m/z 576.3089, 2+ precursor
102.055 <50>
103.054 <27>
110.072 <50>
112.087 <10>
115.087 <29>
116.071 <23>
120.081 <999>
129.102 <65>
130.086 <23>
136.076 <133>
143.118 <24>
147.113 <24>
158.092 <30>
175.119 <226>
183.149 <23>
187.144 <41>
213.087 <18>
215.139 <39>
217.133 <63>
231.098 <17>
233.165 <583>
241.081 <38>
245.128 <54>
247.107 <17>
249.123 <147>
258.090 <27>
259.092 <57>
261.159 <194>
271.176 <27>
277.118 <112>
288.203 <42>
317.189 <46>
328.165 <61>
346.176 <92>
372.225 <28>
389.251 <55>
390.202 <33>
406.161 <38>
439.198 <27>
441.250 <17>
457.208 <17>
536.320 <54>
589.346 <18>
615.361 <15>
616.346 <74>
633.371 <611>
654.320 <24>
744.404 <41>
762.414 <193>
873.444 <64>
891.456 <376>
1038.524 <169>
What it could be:
#1 IFEEPFTIR (confidence 0.99)
Monoisotopic mass: 1150.6023 Da | Bonds covered: 8 of 8 | Source protein: ATP-dependent 6-phosphofructokinase, muscle type (Pfkm, P47857) | Location: 595-603 | Cleavage: one end was not made by the enzyme
Marked peaks:
| m/z | ion |
|---|---|
| 175.119 | y1 |
| 288.203 | y2 |
| 389.251 | y3 |
| 536.320 | y4 |
| 633.371 | y5 |
| 317.189 | y5^2 |
| 762.414 | y6 |
| 891.456 | y7 |
| 1038.524 | y8 |
| 261.159 | b2 |
| 390.202 | b3 |
| 158.092 | y1-NH3 |
| 271.176 | y2-NH3 |
| 372.225 | y3-NH3 |
| 615.361 | y5-H2O |
| 616.346 | y5-NH3 |
| 744.404 | y6-H2O |
| 873.444 | y7-H2O |
| 233.165 | a2 |
| 187.144 | internal TI-CO |
| 215.139 | internal TI |
| 217.133 | internal PF-CO |
| 231.098 | internal EE-CO |
| 241.081 | internal EE-H2O |
| 245.128 | internal PF |
| 249.123 | internal FT |
| 259.092 | internal EE |
| 277.118 | internal FE |
| 328.165 | internal PFT-H2O |
| 346.176 | internal PFT |
| 406.161 | internal FEE |
| 102.055 | E immonium |
| 112.087 | R-NH3 immonium |
| 120.081 | F immonium |

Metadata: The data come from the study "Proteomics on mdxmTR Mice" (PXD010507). Organism of origin: Mus musculus. Conditions of this sample: strain: mdxmTR; material: skeletal muscle. The protein sample was treated with trypsin for digestion. Spectrometer: Q Exactive.